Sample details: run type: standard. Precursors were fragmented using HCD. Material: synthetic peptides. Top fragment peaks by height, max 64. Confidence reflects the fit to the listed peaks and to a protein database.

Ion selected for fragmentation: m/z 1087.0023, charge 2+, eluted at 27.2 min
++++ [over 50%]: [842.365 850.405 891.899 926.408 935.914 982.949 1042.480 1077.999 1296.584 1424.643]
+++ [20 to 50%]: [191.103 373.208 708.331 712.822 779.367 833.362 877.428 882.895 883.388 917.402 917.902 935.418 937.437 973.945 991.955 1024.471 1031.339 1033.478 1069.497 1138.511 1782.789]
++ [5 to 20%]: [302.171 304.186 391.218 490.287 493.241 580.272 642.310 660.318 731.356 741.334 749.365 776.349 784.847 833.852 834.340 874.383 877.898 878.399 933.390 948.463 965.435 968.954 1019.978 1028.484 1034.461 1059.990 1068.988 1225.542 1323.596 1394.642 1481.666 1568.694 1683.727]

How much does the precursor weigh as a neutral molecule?
2171.990 Da [(m/z − 1.00728) × 2].

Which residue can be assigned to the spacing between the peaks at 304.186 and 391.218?
Taking the difference yields 87.032, in agreement with serine (S), residue mass 87.032.

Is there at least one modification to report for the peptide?
No, nothing to report.

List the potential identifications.
KGGSYSQAASSNSAQGSDVSLTA (confidence 99%)

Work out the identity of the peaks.
b9 850.405
b20-H2O++ 926.408
precursor-H2O++ 1077.999
b19++ 891.899
b18++ 842.365
b15 1424.643
b22++ 1042.480
b21-H2O++ 982.949
b20++ M+1 935.914
b14 1296.584
b8 779.367
b10 937.437
b22-H2O++ 1033.478
b7 708.331
b19-NH3++ 883.388
b11 1024.471
y2 191.103
b19 1782.789
b21++ 991.955
b20++ 935.418
b12 1138.511
b19-H2O++ 882.895
y4-H2O 373.208
y9 877.428
b15++ 712.822
b18-NH3++ 833.852
b5 493.241
y4 391.218
b18 1683.727
y8 749.365
b13 1225.542
b17 1568.694
b16 1481.666
y14 1323.596
b16++ 741.334
y10 948.463
b6 580.272
int SLT 302.171
y15 1394.642
y3 304.186
b17++ 784.847
y8-H2O 731.356
y5 490.287

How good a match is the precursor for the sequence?
The error is -1.4 ppm, given a calculated m/z of 1087.0038.